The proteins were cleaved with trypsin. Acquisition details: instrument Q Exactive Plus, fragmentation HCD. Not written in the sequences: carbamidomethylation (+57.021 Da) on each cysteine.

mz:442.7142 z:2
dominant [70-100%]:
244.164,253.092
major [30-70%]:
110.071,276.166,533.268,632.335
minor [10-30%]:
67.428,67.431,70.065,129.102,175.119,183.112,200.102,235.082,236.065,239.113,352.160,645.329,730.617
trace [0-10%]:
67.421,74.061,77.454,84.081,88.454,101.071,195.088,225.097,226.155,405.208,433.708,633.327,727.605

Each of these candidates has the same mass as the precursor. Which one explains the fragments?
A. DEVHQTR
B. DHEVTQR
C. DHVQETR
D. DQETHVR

C

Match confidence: 99%
Peak labels:
m/z 253.092: b2
m/z 632.335: y5
m/z 533.268: y4
m/z 110.071: immonium H
m/z 276.166: y2
m/z 175.119: y1
m/z 352.160: b3
m/z 235.082: b2-H2O
m/z 405.208: y3
m/z 225.097: a2
m/z 433.708: precursor-H2O 2+
m/z 101.071: immonium Q
m/z 74.061: immonium T